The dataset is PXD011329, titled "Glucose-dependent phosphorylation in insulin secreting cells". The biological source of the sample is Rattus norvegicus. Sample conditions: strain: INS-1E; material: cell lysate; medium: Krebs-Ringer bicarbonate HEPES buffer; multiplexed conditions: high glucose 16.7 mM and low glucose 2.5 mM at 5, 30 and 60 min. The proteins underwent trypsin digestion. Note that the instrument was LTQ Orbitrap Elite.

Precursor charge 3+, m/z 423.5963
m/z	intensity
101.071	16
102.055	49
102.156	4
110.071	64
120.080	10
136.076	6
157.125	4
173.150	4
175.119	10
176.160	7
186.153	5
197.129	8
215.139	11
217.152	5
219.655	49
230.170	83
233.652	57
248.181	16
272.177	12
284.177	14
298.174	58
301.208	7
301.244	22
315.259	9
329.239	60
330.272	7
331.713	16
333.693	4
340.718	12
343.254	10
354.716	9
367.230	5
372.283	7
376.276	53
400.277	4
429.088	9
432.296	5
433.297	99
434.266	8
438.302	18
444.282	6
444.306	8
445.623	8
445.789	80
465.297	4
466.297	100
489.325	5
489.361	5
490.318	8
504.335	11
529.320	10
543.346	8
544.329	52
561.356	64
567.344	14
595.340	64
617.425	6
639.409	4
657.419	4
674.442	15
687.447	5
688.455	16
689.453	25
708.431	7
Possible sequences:
  [+229.1629]-VHELQGK[+229.1629] (prob. 99%)
Mods: a TMT 6/10/11-plex tag on the N-terminus and a TMT 6/10/11-plex tag on K7
Chemical formula: C51[13C]8H99N13[15N]2O15
Monoisotopic mass: 1267.7654 Da
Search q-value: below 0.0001
Observed mass: 1267.767 Da
Order not shown by the fragments: none
Annotated peaks: 376.276 y1 | 433.297 y2 | 217.152 y2 2+ | 561.356 y3 | 674.442 y4 | 329.239 b1 | 466.297 b2 | 233.652 b2 2+ | 595.340 b3 | 298.174 b3 2+ | 708.431 b4 | 354.716 b4 2+ | 543.346 y3-H2O | 544.329 y3-NH3 | 657.419 y4-NH3 | 301.244 a1 | 438.302 a2 | 567.344 a3 | 101.071 imm(Q) | 102.055 imm(E) | 110.071 imm(H) | 230.170 tag ion